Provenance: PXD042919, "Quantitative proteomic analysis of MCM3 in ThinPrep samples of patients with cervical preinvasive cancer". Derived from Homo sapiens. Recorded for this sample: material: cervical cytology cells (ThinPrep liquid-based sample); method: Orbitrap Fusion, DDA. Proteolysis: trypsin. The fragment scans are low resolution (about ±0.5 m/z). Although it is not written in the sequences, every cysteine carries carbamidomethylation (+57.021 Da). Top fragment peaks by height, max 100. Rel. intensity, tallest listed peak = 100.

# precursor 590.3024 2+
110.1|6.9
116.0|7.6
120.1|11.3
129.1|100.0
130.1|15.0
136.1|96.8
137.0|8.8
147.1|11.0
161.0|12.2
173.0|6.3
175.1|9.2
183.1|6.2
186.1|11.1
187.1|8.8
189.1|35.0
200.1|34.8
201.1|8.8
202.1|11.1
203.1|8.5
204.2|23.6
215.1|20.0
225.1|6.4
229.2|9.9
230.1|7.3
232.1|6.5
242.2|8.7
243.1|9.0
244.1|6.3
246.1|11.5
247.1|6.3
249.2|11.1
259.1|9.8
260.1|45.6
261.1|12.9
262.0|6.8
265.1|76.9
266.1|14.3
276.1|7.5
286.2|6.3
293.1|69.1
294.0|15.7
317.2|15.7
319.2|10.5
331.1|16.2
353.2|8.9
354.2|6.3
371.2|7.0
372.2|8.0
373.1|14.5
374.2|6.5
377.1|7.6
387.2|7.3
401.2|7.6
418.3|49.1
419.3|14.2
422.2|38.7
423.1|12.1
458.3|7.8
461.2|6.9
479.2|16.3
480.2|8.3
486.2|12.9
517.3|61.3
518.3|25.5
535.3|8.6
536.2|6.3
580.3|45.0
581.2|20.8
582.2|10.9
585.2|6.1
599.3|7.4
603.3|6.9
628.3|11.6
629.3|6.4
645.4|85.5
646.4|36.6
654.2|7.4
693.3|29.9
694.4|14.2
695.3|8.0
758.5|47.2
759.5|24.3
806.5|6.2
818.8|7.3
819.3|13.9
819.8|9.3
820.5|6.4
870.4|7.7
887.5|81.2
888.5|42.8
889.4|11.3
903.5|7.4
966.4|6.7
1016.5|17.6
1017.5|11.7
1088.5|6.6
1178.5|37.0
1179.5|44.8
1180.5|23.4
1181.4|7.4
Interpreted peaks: 189.1 y1, 246.1 y2, 317.2 y3, 418.3 y4, 517.3 y5, 259.1 y5^2, 645.4 y6, 758.5 y7, 887.5 y8, 1016.5 y9, 293.1 b2, 422.2 b3, 535.3 b4, 229.2 y2-NH3, 401.2 y4-NH3, 628.3 y6-NH3, 870.4 y8-NH3, 276.1 b2-NH3, 265.1 a2, 419.3 y4 13C, 423.1 b3 13C, 518.3 y5 13C, 629.3 y6-NH3 13C, 646.4 y6 13C, 759.5 y7 13C, 888.5 y8 13C, 1017.5 y9 13C
Call: YEELQVTAGR(+14.02)
Certainty: 75%
Next best: YEELQITAGR (15%)
The fragments do not clearly separate these candidates.
Precursor neutral mass: 1178.590 Da